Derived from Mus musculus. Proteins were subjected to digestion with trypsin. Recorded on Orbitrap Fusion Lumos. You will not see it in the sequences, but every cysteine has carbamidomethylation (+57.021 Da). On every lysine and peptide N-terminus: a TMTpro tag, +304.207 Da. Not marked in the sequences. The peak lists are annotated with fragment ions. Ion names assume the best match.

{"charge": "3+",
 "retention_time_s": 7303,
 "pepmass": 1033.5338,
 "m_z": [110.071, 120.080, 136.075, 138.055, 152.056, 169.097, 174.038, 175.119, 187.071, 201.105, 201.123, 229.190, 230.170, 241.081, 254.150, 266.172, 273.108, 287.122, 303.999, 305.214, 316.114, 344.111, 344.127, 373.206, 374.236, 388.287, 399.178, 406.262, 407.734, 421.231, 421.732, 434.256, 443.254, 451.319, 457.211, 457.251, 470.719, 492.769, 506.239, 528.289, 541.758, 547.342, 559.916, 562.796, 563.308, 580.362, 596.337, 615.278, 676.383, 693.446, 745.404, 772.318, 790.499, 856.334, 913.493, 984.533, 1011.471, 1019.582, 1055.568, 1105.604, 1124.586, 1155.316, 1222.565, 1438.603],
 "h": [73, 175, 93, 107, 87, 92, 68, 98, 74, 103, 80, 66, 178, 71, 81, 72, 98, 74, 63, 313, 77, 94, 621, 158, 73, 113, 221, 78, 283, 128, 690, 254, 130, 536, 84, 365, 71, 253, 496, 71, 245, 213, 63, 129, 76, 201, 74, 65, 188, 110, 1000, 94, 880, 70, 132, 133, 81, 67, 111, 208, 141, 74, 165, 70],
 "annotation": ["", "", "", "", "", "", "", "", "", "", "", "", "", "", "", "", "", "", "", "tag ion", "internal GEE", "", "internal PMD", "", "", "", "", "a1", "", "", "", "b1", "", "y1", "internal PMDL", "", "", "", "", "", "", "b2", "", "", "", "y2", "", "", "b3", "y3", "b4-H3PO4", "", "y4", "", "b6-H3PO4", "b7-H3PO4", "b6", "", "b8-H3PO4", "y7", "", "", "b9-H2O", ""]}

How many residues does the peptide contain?
Length: 23 residues.

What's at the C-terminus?
It is lysine (K).

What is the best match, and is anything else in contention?
ELES(+79.97)PAAASLLAPMDLGEEPLEK
How sure: 0.99
Other candidates: none

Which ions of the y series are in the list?
y1, y2, y3, y4 and y7.